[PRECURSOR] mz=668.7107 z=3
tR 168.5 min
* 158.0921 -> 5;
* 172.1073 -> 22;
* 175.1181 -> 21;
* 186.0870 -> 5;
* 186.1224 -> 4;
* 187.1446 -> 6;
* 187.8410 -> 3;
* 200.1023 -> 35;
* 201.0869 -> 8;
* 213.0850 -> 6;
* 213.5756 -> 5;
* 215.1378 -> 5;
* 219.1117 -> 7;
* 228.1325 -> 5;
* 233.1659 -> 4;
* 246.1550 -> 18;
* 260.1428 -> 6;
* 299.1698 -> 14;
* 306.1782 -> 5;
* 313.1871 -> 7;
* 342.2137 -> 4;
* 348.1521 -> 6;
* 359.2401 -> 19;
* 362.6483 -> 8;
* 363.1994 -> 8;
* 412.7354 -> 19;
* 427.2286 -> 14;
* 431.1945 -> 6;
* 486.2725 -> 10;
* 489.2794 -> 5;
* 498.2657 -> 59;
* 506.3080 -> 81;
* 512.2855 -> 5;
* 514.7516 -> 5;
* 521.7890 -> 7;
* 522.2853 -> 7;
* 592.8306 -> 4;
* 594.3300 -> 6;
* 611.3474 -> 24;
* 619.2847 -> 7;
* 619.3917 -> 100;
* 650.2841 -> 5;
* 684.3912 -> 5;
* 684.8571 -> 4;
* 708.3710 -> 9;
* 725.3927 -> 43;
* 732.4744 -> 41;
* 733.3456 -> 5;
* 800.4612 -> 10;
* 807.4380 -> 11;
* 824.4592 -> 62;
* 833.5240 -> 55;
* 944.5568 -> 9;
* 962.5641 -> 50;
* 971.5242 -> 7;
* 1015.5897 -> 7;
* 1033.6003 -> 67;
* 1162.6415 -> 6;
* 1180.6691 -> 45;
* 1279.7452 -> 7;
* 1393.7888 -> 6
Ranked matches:
* [Carbamidomethyl]-AALNALNVFAETLLFLAR 25%
* other 75%
Interpreted peaks: 619.3917 is y(5), 506.3080 is y(4), 1033.6003 is y(9), 824.4592 is b(8), 498.2657 is b(5), 833.5240 is y(7), 962.5641 is y(8), 1180.6691 is y(10), 725.3927 is b(7), 732.4744 is y(6), 200.1023 is b(2), 611.3474 is b(6), 172.1073 is a(2), 175.1181 is y(1), 359.2401 is y(3), 246.1550 is y(2), 427.2286 is b(4), 299.1698 is int(ALN), 807.4380 is b(8)-NH3, 944.5568 is y(8)-H2O, 708.3710 is b(7)-NH3, 201.0869 is int(AE), 219.1117 is int(FA), 1015.5897 is y(9)-H2O, 313.1871 is b(3), 971.5242 is b(9), 1279.7452 is y(11), 187.1446 is int(TL-CO), 1393.7888 is y(12), 348.1521 is int(FAE), 186.0870 is int(NA), 489.2794 is y(4)-NH3, 228.1325 is int(LN), 215.1378 is int(TL), 158.0921 is y(1)-NH3, 342.2137 is y(3)-NH3

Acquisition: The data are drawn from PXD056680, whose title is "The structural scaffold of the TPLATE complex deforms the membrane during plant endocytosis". The sample was prepared from Arabidopsis thaliana. Protease used: trypsin.